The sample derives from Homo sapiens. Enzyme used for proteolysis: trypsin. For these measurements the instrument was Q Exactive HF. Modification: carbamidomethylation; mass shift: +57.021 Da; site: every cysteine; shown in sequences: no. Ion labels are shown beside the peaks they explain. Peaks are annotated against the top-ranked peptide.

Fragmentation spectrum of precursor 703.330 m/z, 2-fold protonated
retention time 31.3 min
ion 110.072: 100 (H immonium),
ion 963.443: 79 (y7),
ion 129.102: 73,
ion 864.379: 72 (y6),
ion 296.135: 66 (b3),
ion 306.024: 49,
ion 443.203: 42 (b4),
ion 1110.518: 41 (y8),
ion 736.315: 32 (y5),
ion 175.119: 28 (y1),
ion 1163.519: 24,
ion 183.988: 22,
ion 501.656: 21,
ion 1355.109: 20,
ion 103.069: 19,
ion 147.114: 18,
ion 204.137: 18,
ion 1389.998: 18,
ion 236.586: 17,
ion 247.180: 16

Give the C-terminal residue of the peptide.
Arginine, i.e. R.

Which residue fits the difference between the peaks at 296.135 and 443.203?
The gap comes to 147.068. The residue that fits is phenylalanine (F), residue mass 147.068.

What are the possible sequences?
GTHFVQLCCQR (confidence 0.99)

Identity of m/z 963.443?
Peak at m/z 963.443, assigned y7: the last 7 residues (VQLCCQR), charge 1+.

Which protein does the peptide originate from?
Methylcrotonoyl-CoA carboxylase beta chain, mitochondrial (MCCC2, Q9HCC0), residues 384 to 394.

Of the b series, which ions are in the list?
b3 and b4.

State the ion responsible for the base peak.
Ion H immonium is the peak at m/z 110.072: the immonium ion of histidine.